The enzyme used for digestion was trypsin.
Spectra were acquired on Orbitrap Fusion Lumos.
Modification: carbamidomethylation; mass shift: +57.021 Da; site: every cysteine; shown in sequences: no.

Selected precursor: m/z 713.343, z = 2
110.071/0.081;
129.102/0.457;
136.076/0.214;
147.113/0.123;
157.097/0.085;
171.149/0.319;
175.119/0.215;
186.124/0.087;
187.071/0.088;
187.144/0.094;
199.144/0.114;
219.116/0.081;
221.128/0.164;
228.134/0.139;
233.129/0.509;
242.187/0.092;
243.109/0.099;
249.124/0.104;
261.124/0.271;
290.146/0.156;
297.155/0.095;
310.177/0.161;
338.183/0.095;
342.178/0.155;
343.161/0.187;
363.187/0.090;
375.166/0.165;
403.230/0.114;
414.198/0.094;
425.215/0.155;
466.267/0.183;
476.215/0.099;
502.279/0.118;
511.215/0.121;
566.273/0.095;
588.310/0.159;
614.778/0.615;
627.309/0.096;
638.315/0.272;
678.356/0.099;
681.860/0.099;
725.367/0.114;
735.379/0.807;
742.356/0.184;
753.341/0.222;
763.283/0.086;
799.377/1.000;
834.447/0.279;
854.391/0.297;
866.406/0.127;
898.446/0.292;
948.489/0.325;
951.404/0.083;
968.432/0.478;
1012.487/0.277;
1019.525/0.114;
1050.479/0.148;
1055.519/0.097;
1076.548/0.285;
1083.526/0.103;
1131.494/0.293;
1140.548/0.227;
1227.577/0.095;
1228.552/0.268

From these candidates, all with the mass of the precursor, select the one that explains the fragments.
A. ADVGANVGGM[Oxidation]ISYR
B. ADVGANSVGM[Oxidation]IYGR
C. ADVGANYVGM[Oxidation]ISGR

Candidate A: ADVGANVGGM[Oxidation]ISYR. Count of matched b and y ions: 13 for A, 8 for B and 9 for C.

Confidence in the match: almost certain, 99%
Explained peaks: {"imm(Y)": 136.076, "y1": 175.119, "b2": 187.071, "internal-VGA": 228.134, "internal-GAN": 243.109, "y2": 338.183, "internal-VGAN": 342.178, "b4": 343.161, "internal-GGM[Oxidation]I": 375.166, "b5": 414.198, "y3": 425.215, "b6-17": 511.215, "b7": 627.309, "y6-64": 678.356, "y7-64": 735.379, "y6": 742.356, "y7": 799.377, "y8-64": 834.447, "y8": 898.446, "y9-64": 948.489, "y9": 1012.487, "y10-64": 1019.525, "y11-64": 1076.548, "y10": 1083.526, "y11": 1140.548}